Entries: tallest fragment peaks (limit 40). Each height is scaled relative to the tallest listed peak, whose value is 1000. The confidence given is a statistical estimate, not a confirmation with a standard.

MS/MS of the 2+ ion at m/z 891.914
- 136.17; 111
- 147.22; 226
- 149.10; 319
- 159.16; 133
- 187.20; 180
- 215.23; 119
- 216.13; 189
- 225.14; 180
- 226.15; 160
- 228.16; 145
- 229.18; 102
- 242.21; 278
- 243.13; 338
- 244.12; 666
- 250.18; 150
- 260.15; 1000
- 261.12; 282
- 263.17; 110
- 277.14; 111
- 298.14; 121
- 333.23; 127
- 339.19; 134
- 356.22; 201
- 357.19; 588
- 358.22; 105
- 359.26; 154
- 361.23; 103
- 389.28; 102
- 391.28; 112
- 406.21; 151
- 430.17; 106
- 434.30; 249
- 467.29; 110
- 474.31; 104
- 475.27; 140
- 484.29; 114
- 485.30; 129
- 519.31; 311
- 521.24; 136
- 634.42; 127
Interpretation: MQVSSGSIDEDTVTWK [high, 90%]
PTMs: none | Molecular formula: C75H119N19O29S | Monoisotopic mass: 1781.8142 Da | Bond coverage: 6 of 15 | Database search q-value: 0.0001 | Protein match: Nuclear pore complex protein Nup205 (411918, A0A7M7TFE8) | Location: 1835-1850 | Measured neutral mass: 1781.813 Da
Marked peaks: 260.15 is b2; 243.13 is b2-NH3; 242.21 is b2-H2O; 434.30 is y3; 147.22 is y1; 359.26 is b3; 159.16 is immonium W; 634.42 is y5; 333.23 is y2

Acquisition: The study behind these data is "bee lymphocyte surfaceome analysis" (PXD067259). Biological source: Apis mellifera. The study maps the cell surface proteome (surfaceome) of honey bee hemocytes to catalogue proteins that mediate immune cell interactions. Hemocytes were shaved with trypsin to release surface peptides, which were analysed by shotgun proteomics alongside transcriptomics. Hemolymph hemocytes pelleted, washed with EDTA-DPBS or EDTA-ABC, cell-surface shaving with trypsin 1 h at 37°C, supernatant further digested 16 h, Omix tip cleanup; nano LC (uPAC column) on Orbitrap Exploris 240, 60 min DDA shotgun. Recorded for this sample: material: hemocytes; extract: cell-surface tryptic shaving peptides. Protease for the digest: trypsin. Instrument: Orbitrap Exploris 240, HCD. MS2 resolution: low (0.5 m/z tolerance).